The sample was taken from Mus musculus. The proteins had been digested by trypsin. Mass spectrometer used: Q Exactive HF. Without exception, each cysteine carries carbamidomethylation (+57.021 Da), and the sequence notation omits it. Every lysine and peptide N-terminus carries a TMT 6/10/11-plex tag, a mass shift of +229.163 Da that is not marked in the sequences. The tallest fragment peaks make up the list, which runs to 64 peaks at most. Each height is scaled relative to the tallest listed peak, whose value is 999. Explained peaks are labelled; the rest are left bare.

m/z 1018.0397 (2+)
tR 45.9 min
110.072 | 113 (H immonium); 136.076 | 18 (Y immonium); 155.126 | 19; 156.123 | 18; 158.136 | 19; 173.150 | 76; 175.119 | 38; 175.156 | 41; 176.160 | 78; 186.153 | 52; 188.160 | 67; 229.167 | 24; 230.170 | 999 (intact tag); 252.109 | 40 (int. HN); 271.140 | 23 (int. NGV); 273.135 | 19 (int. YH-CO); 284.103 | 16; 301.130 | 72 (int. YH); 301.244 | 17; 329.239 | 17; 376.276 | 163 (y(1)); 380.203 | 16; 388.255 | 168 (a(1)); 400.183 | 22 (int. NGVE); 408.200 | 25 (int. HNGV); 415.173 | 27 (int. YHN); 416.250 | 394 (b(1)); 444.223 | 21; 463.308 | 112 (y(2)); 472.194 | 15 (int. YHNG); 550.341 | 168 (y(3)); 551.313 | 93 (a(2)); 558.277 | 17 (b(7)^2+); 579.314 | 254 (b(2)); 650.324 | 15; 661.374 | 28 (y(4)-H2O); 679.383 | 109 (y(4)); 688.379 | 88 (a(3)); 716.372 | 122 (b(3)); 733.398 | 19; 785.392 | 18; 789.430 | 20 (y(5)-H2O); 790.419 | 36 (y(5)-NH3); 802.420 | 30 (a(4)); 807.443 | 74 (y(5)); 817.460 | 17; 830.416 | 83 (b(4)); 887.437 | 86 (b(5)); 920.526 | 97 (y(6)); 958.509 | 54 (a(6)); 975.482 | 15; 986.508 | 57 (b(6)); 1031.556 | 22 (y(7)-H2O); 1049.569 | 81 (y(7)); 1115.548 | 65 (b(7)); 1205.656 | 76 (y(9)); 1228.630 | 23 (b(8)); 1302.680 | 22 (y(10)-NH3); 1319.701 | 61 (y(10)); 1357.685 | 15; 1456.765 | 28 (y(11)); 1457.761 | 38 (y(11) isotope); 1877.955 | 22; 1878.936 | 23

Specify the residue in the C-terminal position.
K, that is, lysine.

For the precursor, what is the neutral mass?
It is 2034.065 Da, since (m/z − 1.00728) × 2 gives that value.

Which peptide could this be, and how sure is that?
WYHNGVELQESSK
Confidence in the match: 0.99

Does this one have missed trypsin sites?
No, none.

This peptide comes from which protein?
Titin (Ttn, A2ASS6), residues 34196 to 34208.